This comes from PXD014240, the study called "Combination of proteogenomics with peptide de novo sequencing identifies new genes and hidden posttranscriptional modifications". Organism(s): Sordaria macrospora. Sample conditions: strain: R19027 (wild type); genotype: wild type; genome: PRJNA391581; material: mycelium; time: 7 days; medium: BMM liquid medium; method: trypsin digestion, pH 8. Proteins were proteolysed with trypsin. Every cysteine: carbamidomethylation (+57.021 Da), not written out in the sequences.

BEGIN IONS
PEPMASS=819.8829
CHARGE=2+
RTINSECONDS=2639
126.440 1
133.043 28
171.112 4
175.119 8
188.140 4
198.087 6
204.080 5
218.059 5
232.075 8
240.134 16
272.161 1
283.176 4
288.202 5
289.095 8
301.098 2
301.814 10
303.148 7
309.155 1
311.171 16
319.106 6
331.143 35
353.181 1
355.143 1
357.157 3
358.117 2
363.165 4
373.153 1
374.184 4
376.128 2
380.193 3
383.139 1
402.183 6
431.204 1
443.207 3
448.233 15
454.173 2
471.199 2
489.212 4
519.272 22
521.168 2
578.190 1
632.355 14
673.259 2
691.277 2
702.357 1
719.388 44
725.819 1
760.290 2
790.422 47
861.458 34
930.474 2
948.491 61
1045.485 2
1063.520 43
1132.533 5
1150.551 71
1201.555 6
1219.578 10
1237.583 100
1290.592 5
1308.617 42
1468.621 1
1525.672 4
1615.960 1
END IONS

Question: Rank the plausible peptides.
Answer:
#1 LGCASSDSAASLACLR 99%

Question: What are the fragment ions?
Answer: 175.119 = y1, 288.202 = y2, 448.233 = y3, 519.272 = y4, 632.355 = y5, 719.388 = y6, 790.422 = y7, 861.458 = y8, 948.491 = y9, 1063.520 = y10, 1150.551 = y11, 1237.583 = y12, 1308.617 = y13, 1525.672 = y15, 171.112 = b2, 331.143 = b3, 402.183 = b4, 489.212 = b5, 691.277 = b7, 431.204 = y3-NH3, 702.357 = y6-NH3, 930.474 = y9-H2O, 1132.533 = y11-H2O, 1219.578 = y12-H2O, 725.819 = y14-H2O²⁺, 471.199 = b5-H2O, 673.259 = b7-H2O, 760.290 = b8-H2O, 303.148 = a3, 374.184 = a4, 204.080 = int CA-CO, 218.059 = int GC, 232.075 = int CA, 272.161 = int ASL, 289.095 = int GCA, 301.098 = int CAS-H2O, 319.106 = int CAS, 376.128 = int GCAS, 133.043 = imm C(cam)

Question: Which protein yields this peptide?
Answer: Carboxylic ester hydrolase (SMACR_01444, A0A8S8ZVR4), residues 256 to 271.